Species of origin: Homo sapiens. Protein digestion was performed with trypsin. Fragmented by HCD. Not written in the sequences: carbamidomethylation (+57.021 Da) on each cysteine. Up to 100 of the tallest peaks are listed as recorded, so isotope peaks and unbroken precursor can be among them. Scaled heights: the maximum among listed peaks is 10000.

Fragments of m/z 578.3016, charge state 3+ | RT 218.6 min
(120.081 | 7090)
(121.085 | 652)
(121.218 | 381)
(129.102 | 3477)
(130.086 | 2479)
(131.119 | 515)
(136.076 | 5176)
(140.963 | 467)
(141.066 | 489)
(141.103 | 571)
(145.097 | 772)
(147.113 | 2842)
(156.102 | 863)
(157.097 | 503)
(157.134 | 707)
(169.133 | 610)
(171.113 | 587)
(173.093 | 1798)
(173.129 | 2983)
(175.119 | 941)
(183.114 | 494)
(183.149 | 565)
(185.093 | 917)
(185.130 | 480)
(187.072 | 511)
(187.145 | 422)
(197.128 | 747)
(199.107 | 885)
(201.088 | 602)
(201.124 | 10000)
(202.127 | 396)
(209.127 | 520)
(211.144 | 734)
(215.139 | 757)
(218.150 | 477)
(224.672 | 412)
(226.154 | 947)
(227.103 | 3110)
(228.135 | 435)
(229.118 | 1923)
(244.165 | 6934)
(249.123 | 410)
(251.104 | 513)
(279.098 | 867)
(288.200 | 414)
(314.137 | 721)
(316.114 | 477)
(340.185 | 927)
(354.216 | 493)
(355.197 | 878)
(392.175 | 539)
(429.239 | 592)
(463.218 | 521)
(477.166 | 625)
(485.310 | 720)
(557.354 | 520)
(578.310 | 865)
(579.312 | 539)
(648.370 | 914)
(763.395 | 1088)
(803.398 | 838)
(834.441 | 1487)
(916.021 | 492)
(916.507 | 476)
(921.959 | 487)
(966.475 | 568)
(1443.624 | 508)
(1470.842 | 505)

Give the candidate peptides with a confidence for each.
* DIISPELMADYLQPK - confident, 99%

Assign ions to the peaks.
129.102 y1-H2O | 130.086 y1-NH3 | 136.076 imm Y | 147.113 y1 | 157.097 internal SP-CO | 185.093 internal SP | 187.072 internal AD | 199.107 internal PE-CO | 201.124 a2 | 202.127 a2 iso1 | 226.154 y2-H2O | 227.103 internal PE | 229.118 b2 | 244.165 y2 | 251.104 internal DY-CO | 279.098 internal DY | 314.137 internal SPE | 340.185 internal PEL | 354.216 y3-H2O | 355.197 y3-NH3 | 429.239 b4 | 463.218 internal ADYL | 485.310 y4 | 648.370 y5 | 763.395 y6 | 834.441 y7

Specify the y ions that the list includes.
y1, y2, y4, y5, y6 and y7.

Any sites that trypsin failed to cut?
None present.

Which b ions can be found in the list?
b2 and b4.

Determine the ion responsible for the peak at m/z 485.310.
The ion at m/z 485.310 is y4, corresponding to the last 4 residues (LQPK), charge 1+.